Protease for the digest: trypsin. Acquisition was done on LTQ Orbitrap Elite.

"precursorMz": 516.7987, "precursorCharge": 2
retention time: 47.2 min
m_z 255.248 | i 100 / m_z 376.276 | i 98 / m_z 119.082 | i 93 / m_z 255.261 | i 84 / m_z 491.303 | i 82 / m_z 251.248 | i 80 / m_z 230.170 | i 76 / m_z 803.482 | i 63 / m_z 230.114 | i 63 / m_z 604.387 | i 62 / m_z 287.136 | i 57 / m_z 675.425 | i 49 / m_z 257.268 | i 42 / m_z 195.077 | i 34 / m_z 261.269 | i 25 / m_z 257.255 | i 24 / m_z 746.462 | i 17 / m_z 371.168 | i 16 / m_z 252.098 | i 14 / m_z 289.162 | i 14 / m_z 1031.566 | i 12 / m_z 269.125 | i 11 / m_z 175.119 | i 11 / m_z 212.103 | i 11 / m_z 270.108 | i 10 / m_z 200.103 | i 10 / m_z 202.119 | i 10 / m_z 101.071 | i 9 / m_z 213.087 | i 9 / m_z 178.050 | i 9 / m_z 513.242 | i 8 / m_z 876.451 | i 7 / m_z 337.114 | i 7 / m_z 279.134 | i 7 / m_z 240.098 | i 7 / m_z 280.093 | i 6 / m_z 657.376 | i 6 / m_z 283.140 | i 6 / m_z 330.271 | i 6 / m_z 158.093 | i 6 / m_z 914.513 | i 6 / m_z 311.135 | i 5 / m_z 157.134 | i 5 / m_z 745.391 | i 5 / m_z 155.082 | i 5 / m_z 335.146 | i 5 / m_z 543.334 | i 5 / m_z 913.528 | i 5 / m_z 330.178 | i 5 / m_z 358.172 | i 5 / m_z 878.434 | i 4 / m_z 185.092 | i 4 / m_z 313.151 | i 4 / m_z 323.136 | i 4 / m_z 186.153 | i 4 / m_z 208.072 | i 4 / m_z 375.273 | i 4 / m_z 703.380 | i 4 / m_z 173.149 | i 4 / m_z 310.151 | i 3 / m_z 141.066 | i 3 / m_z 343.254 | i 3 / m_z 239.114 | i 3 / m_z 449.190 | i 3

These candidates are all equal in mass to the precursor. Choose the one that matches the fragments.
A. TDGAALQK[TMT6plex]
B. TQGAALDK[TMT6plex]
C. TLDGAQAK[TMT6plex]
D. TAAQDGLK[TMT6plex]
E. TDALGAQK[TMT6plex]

Answer: B (TQGAALDK[TMT6plex]). b and y ions matched to peaks: 1 for A, 9 for B, 1 for C, 1 for D and 1 for E.

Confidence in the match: confident
Fragment matches: y(1) 376.276, y(2) 491.303, y(3) 604.387, y(4) 675.425, y(5) 746.462, y(6) 803.482, b(2) 230.114, b(3) 287.136, b(4) 358.172, y(7)-H2O 913.528, y(7)-NH3 914.513, b(2)-H2O 212.103, b(2)-NH3 213.087, b(3)-H2O 269.125, b(3)-NH3 270.108, a(2) 202.119, a(4) 330.178, GAA internal 200.103, immonium Q 101.071, tag ion 230.170